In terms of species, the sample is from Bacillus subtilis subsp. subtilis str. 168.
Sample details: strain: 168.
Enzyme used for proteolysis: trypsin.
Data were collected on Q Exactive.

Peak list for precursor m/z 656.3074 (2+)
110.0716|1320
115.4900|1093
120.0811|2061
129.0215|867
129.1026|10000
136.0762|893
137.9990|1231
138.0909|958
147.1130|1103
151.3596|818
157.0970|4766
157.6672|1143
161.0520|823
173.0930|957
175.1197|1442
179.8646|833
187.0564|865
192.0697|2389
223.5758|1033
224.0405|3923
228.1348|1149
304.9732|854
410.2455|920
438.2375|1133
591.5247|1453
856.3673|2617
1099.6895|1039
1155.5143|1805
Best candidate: GVADLSDSEFSGK
Certainty: 0.90
Other possibilities: none
Theoretical neutral mass: 1310.5990 Da
Precursor mass error: +0.9 ppm
Intensity explained: 50%
Backbone bonds with an ion: 5 of 12
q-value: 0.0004
Identified fragments:
147.1130  y(1) +K
438.2375  y(4) +FSG
856.3673  y(8)
1155.5143  y(11) +ADL
157.0970  b(2) +GV
228.1348  b(3) +A
129.1026  a(2)
120.0811  immonium F